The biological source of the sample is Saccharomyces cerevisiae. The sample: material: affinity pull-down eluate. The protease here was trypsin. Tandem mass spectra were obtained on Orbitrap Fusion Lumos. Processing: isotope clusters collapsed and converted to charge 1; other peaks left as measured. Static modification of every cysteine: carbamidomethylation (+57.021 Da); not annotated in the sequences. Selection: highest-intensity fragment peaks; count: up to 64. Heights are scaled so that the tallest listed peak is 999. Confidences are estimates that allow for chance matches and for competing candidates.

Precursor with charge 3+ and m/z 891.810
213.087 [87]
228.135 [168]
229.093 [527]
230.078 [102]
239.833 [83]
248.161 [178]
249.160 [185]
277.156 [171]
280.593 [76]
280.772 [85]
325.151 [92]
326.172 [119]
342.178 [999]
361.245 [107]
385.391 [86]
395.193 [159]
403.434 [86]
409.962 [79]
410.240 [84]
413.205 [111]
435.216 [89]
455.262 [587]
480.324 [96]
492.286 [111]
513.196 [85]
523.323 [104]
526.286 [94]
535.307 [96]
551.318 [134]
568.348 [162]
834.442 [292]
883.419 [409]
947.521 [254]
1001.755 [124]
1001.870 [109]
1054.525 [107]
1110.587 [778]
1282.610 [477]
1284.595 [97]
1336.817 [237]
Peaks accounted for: y2 at 248.161, y3 at 361.245, y4 at 492.286, y7 at 834.442, y8 at 947.521, y9 at 1110.587, b2 at 229.093, b3 at 342.178, b4 at 455.262, b5 at 568.348, b3-17 at 325.151, b5-17 at 551.318, internal PD at 213.087, internal NL at 228.135, internal ND at 230.078, internal IY-28 at 249.160, internal IY at 277.156, internal IPD at 326.172, internal PDLS at 413.205, internal PDLSI at 526.286
Assignment: NNLLIPDLSIQNDIYLNDLMITK 90%
Modifications: none
Intensity explained: 66%
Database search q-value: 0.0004
Source protein: 26S proteasome regulatory subunit RPN12 (RPN12, P32496)
Position in protein: 37-59
Protein's organism: Saccharomyces cerevisiae
Order not shown by the fragments: P6-I14, N17-L19, T22-K23